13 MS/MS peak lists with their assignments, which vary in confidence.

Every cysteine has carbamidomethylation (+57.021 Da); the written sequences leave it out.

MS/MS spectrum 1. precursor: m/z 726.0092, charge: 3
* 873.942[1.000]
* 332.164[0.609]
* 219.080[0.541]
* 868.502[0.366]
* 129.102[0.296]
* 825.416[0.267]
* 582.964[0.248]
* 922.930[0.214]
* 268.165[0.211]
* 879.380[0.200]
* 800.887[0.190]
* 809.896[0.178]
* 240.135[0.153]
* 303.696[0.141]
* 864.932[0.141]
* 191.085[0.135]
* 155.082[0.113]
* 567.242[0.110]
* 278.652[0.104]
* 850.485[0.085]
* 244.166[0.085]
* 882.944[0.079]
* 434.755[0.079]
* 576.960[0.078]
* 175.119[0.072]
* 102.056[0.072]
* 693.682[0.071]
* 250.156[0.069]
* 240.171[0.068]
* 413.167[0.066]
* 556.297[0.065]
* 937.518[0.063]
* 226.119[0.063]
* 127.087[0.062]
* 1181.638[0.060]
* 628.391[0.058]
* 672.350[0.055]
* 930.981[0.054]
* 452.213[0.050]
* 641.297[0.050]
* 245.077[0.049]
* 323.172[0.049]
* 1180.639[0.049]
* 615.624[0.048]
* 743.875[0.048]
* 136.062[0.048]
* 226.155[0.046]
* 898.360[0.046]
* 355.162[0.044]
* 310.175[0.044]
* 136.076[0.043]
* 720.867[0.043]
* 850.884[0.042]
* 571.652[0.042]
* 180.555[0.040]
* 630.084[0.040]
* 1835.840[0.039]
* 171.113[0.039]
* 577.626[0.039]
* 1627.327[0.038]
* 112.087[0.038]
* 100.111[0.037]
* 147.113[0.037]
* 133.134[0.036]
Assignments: none made
Leading candidate: none found

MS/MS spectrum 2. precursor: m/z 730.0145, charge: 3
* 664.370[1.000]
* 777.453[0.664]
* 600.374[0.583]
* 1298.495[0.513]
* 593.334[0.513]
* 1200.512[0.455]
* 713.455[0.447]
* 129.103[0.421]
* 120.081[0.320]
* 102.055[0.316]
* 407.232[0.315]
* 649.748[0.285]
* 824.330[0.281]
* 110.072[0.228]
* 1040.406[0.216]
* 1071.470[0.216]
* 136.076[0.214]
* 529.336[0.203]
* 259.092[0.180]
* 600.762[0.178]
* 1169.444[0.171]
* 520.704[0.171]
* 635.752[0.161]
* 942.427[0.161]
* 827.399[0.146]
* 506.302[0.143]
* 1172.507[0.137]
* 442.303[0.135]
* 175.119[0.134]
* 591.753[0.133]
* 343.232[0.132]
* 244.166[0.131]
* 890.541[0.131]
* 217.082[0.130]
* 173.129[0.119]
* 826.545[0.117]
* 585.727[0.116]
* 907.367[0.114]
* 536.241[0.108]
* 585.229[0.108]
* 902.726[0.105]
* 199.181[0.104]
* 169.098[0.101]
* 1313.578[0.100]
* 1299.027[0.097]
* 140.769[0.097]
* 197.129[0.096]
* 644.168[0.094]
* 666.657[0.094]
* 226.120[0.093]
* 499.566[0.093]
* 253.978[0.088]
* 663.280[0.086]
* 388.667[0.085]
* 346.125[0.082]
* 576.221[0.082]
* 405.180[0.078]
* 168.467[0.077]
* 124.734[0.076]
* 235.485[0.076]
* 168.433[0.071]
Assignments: 407.232: y3 +M[Oxidation]IK; 506.302: y4 +V; 593.334: y5 +S; 664.370: y6 +A; 777.453: y7 +L; 890.541: y8 +I; 824.330: b7; 1040.406: b9 +TD; 520.704: b9++; 1169.444: b10 +E; 585.229: b10++; 1298.495: b11 +E; 649.748: b11++; 129.103: y1-H2O; 343.232: y3-CH4SO; 442.303: y4-CH4SO; 529.336: y5-CH4SO; 600.374: y6-CH4SO; 713.455: y7-CH4SO; 826.545: y8-CH4SO; 827.399: b8-H3PO4; 907.367: b8-H2O; 942.427: b9-H3PO4; 1071.470: b10-H3PO4; 536.241: b10-H3PO4++; 576.221: b10-H2O++; 1200.512: b11-H3PO4; 600.762: b11-H3PO4++; 217.082: TD internal; 259.092: EE internal; 346.125: TDE internal; 405.180: ASVM[Oxidation] internal; 102.055: immonium E; 585.727: b10++ iso1
Leading candidate: S[Phospho]NSGRELTDEEILASVM[Oxidation]IK
Chance of being right: 85%
Other possibilities: SNS[Phospho]GRELTDEEILASVM[Oxidation]IK (confidence 15%)
Mods: phosphorylation on S1 and oxidation on M17
Elemental formula: C87H151N24O37PS
Explained intensity: 74%

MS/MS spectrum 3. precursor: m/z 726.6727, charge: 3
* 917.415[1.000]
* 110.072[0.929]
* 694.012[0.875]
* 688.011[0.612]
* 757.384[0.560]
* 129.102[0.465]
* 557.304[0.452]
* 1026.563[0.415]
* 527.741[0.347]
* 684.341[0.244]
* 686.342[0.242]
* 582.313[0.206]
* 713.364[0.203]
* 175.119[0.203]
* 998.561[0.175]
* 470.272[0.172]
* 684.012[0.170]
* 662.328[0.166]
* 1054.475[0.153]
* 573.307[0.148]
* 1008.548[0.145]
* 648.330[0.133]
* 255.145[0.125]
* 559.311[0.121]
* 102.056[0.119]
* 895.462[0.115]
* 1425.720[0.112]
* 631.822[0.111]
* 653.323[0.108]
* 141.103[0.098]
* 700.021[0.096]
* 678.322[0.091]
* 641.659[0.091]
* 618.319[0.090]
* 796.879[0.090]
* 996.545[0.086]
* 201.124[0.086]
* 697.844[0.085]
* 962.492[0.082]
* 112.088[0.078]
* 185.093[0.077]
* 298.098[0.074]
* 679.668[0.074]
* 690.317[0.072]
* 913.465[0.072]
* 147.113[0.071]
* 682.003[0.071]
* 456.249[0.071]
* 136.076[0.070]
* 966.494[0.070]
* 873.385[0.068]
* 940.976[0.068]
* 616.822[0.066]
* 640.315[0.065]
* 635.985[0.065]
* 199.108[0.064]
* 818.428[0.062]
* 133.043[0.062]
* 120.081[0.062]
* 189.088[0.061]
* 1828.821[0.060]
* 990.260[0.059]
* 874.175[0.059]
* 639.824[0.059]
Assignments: 175.119: y1 +R; 470.272: y4 +PTP; 557.304: y5 +S; 686.342: y6 +E; 757.384: y7 +A; 917.415: y8 +C; 1054.475: y9 +H; 527.741: y9++; 678.322: y12++ +TSL; 618.319: y16+++; 255.145: y2-NH3; 1026.563: b10-H3PO4; 582.313: b11-H3PO4++; 662.328: b12-H3PO4++; 697.844: b13-H3PO4++; 694.012: p-H3PO4+++; 185.093: SP internal; 189.088: TS internal; 199.108: PT internal; 201.124: SL internal; 298.098: HC internal; 102.056: immonium E; 110.072: immonium H; 112.088: immonium R-NH3; 133.043: immonium C(cam)
Leading candidate: AS[Phospho]SLRVETSLHCAESPTPR
Chance of being right: 60%
Other possibilities: ASS[Phospho]LRVETSLHCAESPTPR (confidence 30%)

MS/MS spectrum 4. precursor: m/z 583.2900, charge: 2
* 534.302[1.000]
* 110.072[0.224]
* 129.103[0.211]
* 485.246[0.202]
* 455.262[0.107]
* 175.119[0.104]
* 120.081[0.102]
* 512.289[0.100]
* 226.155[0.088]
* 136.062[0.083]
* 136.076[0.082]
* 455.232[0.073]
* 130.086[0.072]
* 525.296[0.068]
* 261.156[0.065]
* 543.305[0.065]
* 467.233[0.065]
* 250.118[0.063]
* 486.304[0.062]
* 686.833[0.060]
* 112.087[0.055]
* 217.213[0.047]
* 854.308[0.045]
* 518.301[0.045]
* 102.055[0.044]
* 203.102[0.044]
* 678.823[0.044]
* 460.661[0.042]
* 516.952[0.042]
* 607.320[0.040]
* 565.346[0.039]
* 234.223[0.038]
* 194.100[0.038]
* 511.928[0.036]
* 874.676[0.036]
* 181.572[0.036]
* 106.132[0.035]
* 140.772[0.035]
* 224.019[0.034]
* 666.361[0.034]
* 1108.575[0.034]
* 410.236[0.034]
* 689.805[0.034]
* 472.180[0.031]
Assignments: none made
Leading candidate: none found

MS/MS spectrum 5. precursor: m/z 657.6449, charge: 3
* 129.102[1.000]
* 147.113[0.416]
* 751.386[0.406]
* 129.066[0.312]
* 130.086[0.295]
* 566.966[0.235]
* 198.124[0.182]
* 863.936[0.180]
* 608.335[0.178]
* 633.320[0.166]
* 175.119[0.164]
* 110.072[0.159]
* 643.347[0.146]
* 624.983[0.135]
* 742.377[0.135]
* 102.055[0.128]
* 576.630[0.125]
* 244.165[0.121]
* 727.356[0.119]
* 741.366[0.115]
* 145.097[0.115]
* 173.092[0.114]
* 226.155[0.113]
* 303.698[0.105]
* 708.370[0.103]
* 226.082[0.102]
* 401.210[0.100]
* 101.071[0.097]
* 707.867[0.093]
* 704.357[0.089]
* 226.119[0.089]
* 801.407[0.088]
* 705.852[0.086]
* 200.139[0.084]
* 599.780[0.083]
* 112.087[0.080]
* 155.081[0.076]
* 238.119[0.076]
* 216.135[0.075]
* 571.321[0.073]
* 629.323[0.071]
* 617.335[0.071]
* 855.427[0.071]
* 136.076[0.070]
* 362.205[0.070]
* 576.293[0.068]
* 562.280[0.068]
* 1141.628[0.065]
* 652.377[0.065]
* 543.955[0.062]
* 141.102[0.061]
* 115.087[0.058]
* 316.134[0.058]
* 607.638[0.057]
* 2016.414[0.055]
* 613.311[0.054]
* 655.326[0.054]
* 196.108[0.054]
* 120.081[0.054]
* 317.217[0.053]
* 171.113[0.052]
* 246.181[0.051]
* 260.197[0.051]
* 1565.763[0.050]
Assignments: 147.113: y1 +K; 246.181: y2 +V; 317.217: y3 +A; 216.135: y4++ +N; 1141.628: y10; 571.321: y10++; 643.347: y12++ +GS; 707.867: y13++ +E; 129.102: y1-H2O; 130.086: y1-NH3; 742.377: y14-H3PO4++; 624.983: p-H3PO4+++; 101.071: immonium Q; 102.055: immonium E; 112.087: immonium R-NH3; 708.370: y13++ iso1
Leading candidate: SSSKS[Phospho]EGSPSQRLENAVK
Chance of being right: 35%
Other possibilities: S[Phospho]SSKSEGSPSQRLENAVK (confidence 25%); SS[Phospho]SKSEGSPSQRLENAVK (confidence 20%); SSS[Phospho]KSEGSPSQRLENAVK (confidence 15%)

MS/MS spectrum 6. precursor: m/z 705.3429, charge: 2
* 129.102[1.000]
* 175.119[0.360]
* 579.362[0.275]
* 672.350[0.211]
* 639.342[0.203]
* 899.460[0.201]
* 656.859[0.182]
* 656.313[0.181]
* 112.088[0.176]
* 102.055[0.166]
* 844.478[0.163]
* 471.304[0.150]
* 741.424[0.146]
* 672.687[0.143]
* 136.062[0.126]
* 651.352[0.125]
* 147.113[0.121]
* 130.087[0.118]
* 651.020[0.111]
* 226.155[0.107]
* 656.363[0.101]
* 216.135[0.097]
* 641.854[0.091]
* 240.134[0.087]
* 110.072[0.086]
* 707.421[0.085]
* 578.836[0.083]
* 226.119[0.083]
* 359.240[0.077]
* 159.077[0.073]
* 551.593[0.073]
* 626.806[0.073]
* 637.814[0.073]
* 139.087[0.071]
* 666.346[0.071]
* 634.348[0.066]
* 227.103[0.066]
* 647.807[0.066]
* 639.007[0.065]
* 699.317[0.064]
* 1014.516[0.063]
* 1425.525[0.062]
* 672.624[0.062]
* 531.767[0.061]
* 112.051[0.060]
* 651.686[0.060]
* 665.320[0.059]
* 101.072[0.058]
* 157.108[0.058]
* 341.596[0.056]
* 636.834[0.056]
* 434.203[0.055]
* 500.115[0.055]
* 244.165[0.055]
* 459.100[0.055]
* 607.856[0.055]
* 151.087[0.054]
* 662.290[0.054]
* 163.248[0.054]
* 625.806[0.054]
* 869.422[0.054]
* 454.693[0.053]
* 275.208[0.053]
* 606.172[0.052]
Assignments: none made
Leading candidate: no peptide assigned

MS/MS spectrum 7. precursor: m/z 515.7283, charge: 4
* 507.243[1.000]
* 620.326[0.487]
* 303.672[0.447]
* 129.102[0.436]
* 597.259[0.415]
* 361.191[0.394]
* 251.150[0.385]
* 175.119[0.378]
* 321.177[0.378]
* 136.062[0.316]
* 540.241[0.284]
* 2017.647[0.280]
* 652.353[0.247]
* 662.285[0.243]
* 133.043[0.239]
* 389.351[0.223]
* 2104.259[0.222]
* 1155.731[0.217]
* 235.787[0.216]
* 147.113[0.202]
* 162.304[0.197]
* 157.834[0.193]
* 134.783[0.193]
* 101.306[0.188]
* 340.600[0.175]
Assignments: none made
Leading candidate: not identified

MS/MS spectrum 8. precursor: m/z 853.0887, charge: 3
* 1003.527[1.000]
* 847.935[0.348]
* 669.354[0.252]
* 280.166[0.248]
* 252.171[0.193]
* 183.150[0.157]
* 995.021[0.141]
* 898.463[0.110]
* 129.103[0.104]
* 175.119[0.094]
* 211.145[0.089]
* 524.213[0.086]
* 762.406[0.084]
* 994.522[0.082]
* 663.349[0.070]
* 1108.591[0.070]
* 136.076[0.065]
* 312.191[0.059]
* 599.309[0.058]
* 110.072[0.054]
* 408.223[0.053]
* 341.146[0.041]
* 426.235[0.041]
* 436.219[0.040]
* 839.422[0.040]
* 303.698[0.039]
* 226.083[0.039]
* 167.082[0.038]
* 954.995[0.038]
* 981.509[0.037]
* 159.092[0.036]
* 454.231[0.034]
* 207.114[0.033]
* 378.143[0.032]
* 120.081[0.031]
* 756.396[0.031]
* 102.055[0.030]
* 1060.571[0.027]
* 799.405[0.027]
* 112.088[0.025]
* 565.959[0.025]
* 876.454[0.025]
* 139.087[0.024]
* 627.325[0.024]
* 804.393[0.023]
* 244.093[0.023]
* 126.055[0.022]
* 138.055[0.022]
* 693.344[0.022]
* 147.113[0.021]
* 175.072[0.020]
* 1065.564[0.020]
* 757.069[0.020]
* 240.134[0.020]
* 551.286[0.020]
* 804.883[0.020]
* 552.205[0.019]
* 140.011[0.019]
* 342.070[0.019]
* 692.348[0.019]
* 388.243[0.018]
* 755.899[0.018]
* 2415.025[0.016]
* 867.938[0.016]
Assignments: 175.119: y1 +R; 388.243: y3 +GR; 627.325: y12++; 755.899: y14++ +KE; 799.405: y15++ +S; 847.935: y16++ +P; 898.463: y17++ +T; 954.995: y18++ +L; 1003.527: y19++ +P; 1108.591: y21++ +PI; 175.072: b2 +SS; 342.070: b3 +S[Phospho]; 552.205: b5 +PI; 839.422: y16-NH3++; 994.522: y19-H2O++; 995.021: y19-NH3++; 244.093: b3-H3PO4; 341.146: b4-H3PO4; 454.231: b5-H3PO4; 551.286: b6-H3PO4; 524.213: a5; 183.150: PI-CO internal; 211.145: PI internal; 312.191: PLT internal; 378.143: S[Phospho]PI internal; 102.055: immonium E; 112.088: immonium R-NH3; 120.081: immonium F; 756.396: y14++ iso1
Leading candidate: SSS[Phospho]PIPLTPSKEGSAVFAGFEGRR
Chance of being right: 90%
Mods: phosphorylation on S3
Elemental formula: C109H174N31O38P
Explained intensity: 60%

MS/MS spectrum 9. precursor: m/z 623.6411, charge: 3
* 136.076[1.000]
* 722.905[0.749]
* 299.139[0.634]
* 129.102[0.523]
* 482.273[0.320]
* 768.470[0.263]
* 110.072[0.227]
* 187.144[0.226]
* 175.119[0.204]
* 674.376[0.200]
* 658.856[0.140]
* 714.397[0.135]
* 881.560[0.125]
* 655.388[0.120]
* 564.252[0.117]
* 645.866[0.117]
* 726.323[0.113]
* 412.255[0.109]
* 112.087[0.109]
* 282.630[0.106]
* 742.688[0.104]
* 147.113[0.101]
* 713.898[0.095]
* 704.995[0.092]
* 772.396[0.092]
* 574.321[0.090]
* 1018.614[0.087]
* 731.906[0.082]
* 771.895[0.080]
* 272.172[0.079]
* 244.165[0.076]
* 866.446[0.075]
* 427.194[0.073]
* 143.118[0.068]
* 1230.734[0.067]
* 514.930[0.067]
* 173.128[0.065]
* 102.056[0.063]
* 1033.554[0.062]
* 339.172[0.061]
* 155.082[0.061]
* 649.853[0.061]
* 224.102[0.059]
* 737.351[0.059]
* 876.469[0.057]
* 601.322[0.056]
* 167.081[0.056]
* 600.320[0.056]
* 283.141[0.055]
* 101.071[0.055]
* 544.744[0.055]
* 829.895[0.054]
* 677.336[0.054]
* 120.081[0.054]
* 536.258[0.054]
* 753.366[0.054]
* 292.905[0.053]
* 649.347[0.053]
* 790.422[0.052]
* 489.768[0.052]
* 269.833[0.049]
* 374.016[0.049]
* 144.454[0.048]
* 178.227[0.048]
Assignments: 147.113: y1 +K; 753.366: y6; 866.446: y7 +I; 771.895: y14++; 514.930: y14+++; 129.102: y1-H2O; 412.255: y4-H3PO4; 655.388: y6-H3PO4; 768.470: y7-H3PO4; 881.560: y8-H3PO4; 1018.614: y9-H3PO4; 645.866: y12-H3PO4++; 674.376: y13-H3PO4++; 722.905: y14-H3PO4++; 299.139: a2; 155.082: PG internal; 427.194: PGGSQ internal; 564.252: PGGSQH internal; 101.071: immonium Q; 110.072: immonium H; 112.087: immonium R-NH3; 136.076: immonium Y; 772.396: y14++ iso1
Leading candidate: YYPGGSQHLISRPS[Phospho]VK
Chance of being right: 75%
Other possibilities: YYPGGSQHLIS[Phospho]RPSVK (confidence 25%)

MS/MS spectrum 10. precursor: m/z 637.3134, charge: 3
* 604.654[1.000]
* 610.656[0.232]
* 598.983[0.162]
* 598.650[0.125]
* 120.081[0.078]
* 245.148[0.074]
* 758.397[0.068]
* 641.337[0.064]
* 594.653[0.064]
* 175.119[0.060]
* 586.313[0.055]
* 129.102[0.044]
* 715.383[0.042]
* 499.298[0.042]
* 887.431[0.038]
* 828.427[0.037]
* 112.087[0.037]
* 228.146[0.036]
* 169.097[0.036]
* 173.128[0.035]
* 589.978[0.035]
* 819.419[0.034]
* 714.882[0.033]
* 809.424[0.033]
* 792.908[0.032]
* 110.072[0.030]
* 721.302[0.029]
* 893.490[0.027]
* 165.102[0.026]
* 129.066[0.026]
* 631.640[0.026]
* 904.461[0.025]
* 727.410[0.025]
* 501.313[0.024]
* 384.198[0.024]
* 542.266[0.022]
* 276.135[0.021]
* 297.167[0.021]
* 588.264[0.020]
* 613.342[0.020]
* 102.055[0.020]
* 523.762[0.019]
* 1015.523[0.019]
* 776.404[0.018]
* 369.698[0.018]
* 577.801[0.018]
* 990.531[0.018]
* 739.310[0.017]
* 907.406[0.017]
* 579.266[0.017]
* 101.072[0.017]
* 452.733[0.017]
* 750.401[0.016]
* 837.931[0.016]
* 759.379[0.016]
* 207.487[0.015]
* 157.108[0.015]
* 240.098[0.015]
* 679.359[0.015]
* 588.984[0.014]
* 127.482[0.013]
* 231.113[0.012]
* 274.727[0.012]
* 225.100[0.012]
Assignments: 175.119: y1 +R; 245.148: y4++ +GTR; 776.404: y7 +SAE; 904.461: y9 +GA; 452.733: y9++; 586.313: y12++ +PAV; 679.359: y14++ +SV; 714.882: y15++ +A; 758.397: y16++ +S; 228.146: b2 +RA; 739.310: b7; 907.406: b9 +PA; 157.108: y1-H2O; 759.379: y7-NH3; 887.431: y9-NH3; 577.801: y12-NH3++; 792.908: y17-H3PO4++; 828.427: y18-H3PO4++; 297.167: b3-H3PO4; 384.198: b4-H3PO4; 542.266: b6-H3PO4; 641.337: b7-H3PO4; 721.302: b7-H2O; 369.698: b8-H3PO4++; 809.424: b9-H3PO4; 819.419: b18-H3PO4++; 604.654: p-H3PO4+++; 631.640: p-NH3+++; 101.072: GA-CO internal; 129.066: GA internal; 169.097: PA internal; 102.055: immonium E; 112.087: immonium R-NH3; 715.383: y15++ iso1
Leading candidate: RAS[Phospho]SASVPAVGASAEGTRR
Chance of being right: 90%
Other possibilities: RASS[Phospho]ASVPAVGASAEGTRR (confidence 10%)
Mods: phosphorylation on S3
Elemental formula: C73H129N28O30P
Explained intensity: 63%

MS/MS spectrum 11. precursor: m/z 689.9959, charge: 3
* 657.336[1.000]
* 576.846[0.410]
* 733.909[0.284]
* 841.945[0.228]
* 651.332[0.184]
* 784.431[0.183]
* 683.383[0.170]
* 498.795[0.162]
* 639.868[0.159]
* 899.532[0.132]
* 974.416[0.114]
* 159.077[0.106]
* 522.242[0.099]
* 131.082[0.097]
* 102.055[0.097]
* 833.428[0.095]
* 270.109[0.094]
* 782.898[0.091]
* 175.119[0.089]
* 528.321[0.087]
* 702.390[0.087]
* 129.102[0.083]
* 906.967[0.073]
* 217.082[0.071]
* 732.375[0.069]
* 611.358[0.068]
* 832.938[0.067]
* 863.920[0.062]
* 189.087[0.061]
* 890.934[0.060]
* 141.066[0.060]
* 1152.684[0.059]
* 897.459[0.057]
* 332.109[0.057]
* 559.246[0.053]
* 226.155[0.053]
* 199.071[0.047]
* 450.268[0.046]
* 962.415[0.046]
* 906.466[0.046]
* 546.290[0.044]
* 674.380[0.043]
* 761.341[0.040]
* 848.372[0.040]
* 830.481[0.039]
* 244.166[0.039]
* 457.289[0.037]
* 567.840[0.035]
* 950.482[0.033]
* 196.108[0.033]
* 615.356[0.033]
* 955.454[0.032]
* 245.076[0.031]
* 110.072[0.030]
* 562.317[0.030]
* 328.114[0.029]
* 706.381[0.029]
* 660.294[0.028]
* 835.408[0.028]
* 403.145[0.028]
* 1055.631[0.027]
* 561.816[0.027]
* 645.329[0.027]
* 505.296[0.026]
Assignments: 175.119: y1 +R; 457.289: y4 +GPK; 528.321: y5 +A; 615.356: y6 +S; 702.390: y7 +S; 830.481: y8 +K; 1055.631: y10 +PK; 1152.684: y11 +P; 576.846: y11++; 732.375: y14++ +SGS[Phospho]; 782.898: y15++ +T; 890.934: y17++ +DT; 955.454: y18++ +E; 159.077: b2 +AS; 403.145: b4 +ED; 567.840: y11-H2O++; 611.358: y12-H3PO4++; 639.868: y13-H3PO4++; 683.383: y14-H3PO4++; 733.909: y15-H3PO4++; 784.431: y16-H3PO4++; 841.945: y17-H3PO4++; 906.466: y18-H3PO4++; 141.066: b2-H2O; 270.109: b3-H2O; 131.082: a2; 657.336: p-H3PO4+++; 189.087: TS internal; 199.071: SE-H2O internal; 217.082: SE internal; 226.155: PK internal; 245.076: ED internal; 332.109: SED internal; 102.055: immonium E; 906.967: y18-H3PO4++ iso1
Leading candidate: ASEDTTSGS[Phospho]PPKKSSAGPKR
Chance of being right: 99%
Mods: phosphorylation on S9
Elemental formula: C81H139N26O35P
Explained intensity: 71%

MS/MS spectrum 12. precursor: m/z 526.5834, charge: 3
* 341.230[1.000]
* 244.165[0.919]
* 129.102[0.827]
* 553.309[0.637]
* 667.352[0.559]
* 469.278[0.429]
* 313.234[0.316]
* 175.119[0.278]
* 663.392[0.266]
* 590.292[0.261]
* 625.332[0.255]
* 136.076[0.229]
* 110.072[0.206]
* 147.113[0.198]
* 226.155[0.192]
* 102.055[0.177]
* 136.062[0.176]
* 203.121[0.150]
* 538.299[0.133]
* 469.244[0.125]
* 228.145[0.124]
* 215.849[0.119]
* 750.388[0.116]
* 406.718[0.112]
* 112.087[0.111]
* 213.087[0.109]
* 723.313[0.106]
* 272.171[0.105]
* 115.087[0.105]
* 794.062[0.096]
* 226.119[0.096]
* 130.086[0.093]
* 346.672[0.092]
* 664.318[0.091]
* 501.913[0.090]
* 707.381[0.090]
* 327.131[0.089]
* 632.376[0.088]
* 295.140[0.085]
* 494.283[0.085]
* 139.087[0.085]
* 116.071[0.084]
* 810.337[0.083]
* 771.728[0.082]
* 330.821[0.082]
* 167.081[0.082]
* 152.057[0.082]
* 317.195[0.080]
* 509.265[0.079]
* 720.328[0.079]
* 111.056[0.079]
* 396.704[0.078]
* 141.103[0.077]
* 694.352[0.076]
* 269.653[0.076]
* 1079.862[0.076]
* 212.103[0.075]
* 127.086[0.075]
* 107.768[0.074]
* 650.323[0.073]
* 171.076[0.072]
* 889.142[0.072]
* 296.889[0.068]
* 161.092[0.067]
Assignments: none made
Leading candidate: no confident match

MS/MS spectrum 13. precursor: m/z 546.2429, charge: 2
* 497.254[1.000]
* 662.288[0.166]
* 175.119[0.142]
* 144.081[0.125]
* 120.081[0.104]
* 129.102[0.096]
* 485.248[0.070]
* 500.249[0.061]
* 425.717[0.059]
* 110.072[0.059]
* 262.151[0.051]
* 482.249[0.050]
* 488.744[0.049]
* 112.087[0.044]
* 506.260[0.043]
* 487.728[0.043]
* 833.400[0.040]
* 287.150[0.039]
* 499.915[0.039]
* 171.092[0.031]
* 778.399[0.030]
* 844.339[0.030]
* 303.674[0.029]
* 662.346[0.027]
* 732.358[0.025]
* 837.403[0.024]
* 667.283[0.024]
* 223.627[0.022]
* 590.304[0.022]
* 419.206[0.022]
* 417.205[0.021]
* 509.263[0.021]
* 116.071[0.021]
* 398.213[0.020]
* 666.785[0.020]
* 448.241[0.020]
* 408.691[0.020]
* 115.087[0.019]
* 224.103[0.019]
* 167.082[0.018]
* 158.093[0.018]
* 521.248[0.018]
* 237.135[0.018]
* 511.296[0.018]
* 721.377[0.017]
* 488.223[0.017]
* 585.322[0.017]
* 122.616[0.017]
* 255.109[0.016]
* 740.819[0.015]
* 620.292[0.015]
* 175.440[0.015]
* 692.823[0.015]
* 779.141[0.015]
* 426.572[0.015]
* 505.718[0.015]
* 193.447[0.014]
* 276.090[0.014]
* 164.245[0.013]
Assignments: none made
Leading candidate: unassigned

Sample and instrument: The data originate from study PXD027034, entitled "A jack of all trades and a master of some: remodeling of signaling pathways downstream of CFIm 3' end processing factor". The biological source of the sample is Homo sapiens. Urea lysis, reduction and alkylation, Lys-C/trypsin digestion, C18 desalting, TMT 6-plex labelling, IMAC phosphopeptide enrichment; nano-LC C18 90 min gradient, Q Exactive HF, top-10 data-dependent acquisition. Run on Q Exactive HF.